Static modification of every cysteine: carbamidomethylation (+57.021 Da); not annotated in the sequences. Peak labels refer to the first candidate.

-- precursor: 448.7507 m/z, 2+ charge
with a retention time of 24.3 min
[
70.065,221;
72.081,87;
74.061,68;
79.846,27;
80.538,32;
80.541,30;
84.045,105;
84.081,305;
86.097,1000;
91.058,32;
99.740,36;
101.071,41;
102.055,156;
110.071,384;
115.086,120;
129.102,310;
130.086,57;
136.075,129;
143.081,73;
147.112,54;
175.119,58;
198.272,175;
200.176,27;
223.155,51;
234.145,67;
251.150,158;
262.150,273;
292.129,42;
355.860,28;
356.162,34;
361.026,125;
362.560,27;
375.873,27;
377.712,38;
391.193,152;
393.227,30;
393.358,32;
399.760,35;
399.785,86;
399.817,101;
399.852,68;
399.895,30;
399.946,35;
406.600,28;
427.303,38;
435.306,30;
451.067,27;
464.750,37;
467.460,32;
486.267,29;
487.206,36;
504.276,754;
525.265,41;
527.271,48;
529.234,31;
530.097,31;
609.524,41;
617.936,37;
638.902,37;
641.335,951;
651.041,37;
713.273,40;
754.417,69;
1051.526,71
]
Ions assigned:
84.05	imm E-H2O
86.10	imm L/I
102.06	imm E
110.07	imm H
115.09	a2
143.08	b2
175.12	y1
223.16	internal LH-CO
251.15	internal LH
262.15	y2
377.71	y6++
391.19	y3
393.23	b4
486.27	y4-H2O
504.28	y4
641.34	y5
754.42	y6
First choice: AALHLESR
How sure: 99%
Alternative assignments: none in contention
Mods: none | Elemental formula: C38H65N13O12 | Error: -0.8 ppm | Explained intensity: 59% | Stretches of unproven order: none

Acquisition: In terms of species, the sample is from Schistosoma mansoni. The sample: material: esophageal fragment of adult worm; time: adult, 45 days after mouse infection. The digestion used trypsin. What were the spectra measured on? Q Exactive HF.